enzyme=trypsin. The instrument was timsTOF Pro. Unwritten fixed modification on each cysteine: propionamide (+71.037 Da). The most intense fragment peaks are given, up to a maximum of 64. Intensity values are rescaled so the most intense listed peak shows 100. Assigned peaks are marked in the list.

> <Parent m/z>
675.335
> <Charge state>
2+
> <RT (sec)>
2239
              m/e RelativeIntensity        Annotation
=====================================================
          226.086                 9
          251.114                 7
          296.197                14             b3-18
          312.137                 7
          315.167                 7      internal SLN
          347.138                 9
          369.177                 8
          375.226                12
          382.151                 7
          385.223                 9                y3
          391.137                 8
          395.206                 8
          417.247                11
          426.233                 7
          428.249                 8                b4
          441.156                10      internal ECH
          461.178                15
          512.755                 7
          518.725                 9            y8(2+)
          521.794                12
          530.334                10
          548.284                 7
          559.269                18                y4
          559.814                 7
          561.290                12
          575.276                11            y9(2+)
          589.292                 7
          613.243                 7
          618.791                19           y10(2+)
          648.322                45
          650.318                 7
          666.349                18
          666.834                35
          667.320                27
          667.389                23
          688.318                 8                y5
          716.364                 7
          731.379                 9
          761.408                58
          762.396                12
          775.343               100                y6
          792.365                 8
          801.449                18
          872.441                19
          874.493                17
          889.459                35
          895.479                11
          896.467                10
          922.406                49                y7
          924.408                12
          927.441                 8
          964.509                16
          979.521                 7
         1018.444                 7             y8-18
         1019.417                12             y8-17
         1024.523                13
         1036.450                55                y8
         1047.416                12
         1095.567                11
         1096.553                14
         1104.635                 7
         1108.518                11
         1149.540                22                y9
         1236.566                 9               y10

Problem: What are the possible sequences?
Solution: LSLNFSECHTK, probability 0.99

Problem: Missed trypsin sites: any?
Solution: Zero.

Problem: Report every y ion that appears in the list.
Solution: y3, y4, y5, y6, y7, y8, y9 and y10.

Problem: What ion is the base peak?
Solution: The ion observed at m/z 775.343 is y6. It represents the last 6 residues (SECHTK), charge 1+.